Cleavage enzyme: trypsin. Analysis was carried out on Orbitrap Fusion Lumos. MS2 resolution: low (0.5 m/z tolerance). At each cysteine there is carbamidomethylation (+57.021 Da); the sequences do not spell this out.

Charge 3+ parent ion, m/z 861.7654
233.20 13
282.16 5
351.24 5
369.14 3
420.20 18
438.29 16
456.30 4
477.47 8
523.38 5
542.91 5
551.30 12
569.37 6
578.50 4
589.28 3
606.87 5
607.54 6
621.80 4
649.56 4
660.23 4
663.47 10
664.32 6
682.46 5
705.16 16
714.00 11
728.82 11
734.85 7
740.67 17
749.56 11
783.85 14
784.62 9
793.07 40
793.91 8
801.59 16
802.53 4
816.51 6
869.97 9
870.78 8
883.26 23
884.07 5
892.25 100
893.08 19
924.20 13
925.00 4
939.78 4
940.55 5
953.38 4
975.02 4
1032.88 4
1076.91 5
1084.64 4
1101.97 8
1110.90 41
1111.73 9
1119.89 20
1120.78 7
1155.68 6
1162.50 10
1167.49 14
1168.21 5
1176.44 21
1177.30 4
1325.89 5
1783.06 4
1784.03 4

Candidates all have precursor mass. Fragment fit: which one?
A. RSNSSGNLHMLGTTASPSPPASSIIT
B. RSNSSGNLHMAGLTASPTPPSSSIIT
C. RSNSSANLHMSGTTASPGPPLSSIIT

B.

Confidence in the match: confident, 99%
Assigned peaks:
m/z 233.20: y2
m/z 477.47: b9^2
m/z 542.91: b10^2
m/z 578.50: b11^2
m/z 606.87: b12^2
m/z 663.47: b13^2
m/z 714.00: b14^2
m/z 749.56: b15^2
m/z 783.85: b16-18^2
m/z 793.07: b16^2
m/z 801.59: y8
m/z 802.53: y8 isotope
m/z 816.51: b8
m/z 892.25: b18^2
m/z 940.55: b19^2
m/z 953.38: b9
m/z 1084.64: b10
m/z 1110.90: b23-18^2 or b23-17^2
m/z 1119.89: b23^2
m/z 1155.68: b11
m/z 1167.49: b24-18^2 or b24-17^2
m/z 1176.44: b24^2
m/z 1783.06: b18
m/z 1784.03: b18 isotope